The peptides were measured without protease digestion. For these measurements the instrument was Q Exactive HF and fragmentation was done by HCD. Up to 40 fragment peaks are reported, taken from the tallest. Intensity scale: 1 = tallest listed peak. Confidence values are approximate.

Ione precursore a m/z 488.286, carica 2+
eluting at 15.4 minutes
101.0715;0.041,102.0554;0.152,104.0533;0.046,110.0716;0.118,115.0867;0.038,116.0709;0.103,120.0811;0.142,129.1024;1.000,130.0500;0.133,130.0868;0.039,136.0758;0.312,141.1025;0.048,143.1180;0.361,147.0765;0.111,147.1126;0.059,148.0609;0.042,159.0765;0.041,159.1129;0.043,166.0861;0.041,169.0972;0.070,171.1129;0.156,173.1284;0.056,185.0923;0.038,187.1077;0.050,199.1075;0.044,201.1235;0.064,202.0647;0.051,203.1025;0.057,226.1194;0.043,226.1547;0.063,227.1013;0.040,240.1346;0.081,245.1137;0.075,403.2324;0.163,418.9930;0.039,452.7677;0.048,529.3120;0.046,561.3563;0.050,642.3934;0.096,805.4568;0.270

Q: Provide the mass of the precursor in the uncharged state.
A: Using (m/z − 1.00728) × 2, the mass is 974.557 Da.

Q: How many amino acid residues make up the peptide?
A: Number of residues: 8.

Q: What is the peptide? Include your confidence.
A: AVYLRKPE (confidence 0.99)

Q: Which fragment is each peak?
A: 102.0554: Imm-E; 130.0500: y_1-H2O; 136.0758: Imm-Y; 143.1180: a_2; 148.0609: y_1; 171.1129: b_2; 227.1013: y_2-H2O; 245.1137: y_2; 403.2324: y_6^2; 452.7677: y_7^2; 529.3120: y_4; 642.3934: y_5; 805.4568: y_6

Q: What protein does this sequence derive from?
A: Fast skeletal muscle myosin heavy chain isoform 2 (G0YU49), residues 14 to 21 (other genes whose proteins hold it: 4).

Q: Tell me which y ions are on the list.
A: y1, y2, y4, y5, y6 and y7.

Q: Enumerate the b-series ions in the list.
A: b2.

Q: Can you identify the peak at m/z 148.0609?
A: The peak at m/z 148.0609 is assigned to y_1, which represents the last residue (E), charge 1+.